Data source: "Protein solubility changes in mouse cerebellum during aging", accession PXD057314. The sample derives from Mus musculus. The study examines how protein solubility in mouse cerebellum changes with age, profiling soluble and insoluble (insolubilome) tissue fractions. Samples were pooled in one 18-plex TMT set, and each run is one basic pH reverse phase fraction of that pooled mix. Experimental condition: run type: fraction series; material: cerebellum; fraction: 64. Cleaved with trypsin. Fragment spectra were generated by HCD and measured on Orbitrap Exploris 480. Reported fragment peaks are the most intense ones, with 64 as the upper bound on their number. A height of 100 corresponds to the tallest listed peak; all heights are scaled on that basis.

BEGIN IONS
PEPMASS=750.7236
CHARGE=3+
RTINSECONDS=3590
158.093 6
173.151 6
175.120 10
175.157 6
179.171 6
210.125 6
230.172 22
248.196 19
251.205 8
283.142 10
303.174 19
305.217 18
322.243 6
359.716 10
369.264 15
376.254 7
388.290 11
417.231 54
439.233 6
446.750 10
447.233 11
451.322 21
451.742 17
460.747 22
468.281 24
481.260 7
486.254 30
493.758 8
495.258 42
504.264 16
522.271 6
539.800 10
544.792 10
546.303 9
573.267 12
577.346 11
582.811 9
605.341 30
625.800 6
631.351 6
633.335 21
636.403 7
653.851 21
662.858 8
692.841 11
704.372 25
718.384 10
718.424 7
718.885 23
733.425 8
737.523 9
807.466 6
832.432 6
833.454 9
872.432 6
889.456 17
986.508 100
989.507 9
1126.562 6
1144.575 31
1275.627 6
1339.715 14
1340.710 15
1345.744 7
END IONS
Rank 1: [TMTpro]-YHLDSSVGTPGQASVAGGSR
Match confidence: 99%
Competing matches: nothing close
Theoretical neutral mass: 2249.1361 Da; Mass error: +5.7 ppm; Share of listed intensity explained: 60%; Source protein: Rho GTPase-activating protein SYDE1 (Syde1, G3X960); Residues: 204-223; Taxon: Mus musculus; Order not shown by the fragments: G8-T9, A16-S19
Ion assignments: y1-NH3+ 158.093; y1+ 175.120; internal PGQ 283.142; b2++ 303.174; whole tag 305.217; b3++ 359.716; b4++ 417.231; y5+ 447.233; b5-H2O++ 451.742; b5++ 460.747; b1+ 468.281; y11++ 493.758; b6-H2O++ 495.258; b6++ 504.264; b7-H2O++ 544.792; y6+ 546.303; a2+ 577.346; b2+ 605.341; y7+ 633.335; y8+ 704.372; b3+ 718.424; y9+ 832.432; b4+ 833.454; y10-NH3+ 872.432; y10+ 889.456; y11+ 986.508; b6-H2O+ 989.507; y13-H2O+ 1126.562; y13+ 1144.575